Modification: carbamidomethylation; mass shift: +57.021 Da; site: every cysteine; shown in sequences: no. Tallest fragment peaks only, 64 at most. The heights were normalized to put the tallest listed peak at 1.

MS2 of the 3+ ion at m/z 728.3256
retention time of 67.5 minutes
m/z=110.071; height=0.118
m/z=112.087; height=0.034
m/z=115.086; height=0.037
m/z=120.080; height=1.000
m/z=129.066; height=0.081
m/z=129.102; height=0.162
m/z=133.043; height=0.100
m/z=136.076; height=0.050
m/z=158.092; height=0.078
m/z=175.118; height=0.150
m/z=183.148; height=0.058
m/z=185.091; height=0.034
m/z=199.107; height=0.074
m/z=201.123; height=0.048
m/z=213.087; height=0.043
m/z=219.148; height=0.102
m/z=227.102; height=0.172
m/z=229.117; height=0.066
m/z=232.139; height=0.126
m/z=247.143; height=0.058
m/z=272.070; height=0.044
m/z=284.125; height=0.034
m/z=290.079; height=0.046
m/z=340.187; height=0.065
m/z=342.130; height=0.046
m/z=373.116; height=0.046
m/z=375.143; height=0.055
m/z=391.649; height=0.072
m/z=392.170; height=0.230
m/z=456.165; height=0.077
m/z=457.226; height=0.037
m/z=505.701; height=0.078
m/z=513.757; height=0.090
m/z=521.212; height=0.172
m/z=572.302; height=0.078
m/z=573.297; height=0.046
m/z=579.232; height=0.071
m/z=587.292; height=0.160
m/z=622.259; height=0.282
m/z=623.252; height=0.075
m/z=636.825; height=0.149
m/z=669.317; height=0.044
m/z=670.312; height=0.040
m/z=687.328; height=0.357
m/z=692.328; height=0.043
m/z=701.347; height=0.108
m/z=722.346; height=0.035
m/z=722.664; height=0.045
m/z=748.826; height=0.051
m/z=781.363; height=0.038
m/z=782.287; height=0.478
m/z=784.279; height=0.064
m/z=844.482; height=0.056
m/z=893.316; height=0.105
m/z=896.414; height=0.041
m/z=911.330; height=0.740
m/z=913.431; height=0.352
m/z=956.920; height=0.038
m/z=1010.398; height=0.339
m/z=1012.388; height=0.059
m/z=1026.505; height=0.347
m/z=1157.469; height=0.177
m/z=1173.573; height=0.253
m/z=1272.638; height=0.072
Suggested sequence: KNDTLDPELFVECTECGR
Estimated probability: 0.99
Modified residues: only the fixed ones | Chemical formula: C90H143N25O34S2 | Calculated mass: 2181.9671 Da | Precursor error: -5.5 ppm | Backbone bonds with an ion: 12 of 17 | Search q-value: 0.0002 | Protein: Histone acetyltransferase p300 (EP300, Q09472) | Organism: Homo sapiens | Precursor neutral mass: 2181.955 Da
Fragment ions: 175.118 is y1 +R; 232.139 is y2 +G; 392.170 is y3 +C; 521.212 is y4 +E; 622.259 is y5 +T; 782.287 is y6 +C; 391.649 is y6++; 911.330 is y7 +E; 456.165 is y7++; 1010.398 is y8 +V; 505.701 is y8++; 1157.469 is y9 +F; 579.232 is y9++; 748.826 is y12++ +PEL; 572.302 is b5; 687.328 is b6 +D; 913.431 is b8 +PE; 1026.505 is b9 +L; 513.757 is b9++; 1173.573 is b10 +F; 587.292 is b10++; 1272.638 is b11 +V; 636.825 is b11++; 701.347 is b12++ +E; 781.363 is b13++ +C; 896.414 is b15++ +TE; 158.092 is y1-NH3; 375.143 is y3-NH3; 893.316 is y7-H2O; 669.317 is b6-H2O; 185.091 is int. DP-CO; 199.107 is int. PE-CO; 201.123 is int. LD-CO; 213.087 is int. DP; 219.148 is int. FV-CO; 227.102 is int. PE; 229.117 is int. LD; 247.143 is int. FV; 272.070 is int. EC-H2O; 290.079 is int. EC; 340.187 is int. PEL; 342.130 is int. DPE; 112.087 is R-NH3 immonium; 120.080 is F immonium; 133.043 is C(cam) immonium

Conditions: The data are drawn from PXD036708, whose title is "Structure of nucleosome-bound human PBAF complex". Species: Homo sapiens. Experimental condition: strain: Expi293F; material: purified recombinant PBAF complex bound to acetylated nucleosome; treatment: DSS cross-linking with ADP-BeF3. enzyme=trypsin. For these measurements the instrument was Q Exactive and fragmentation was done by HCD.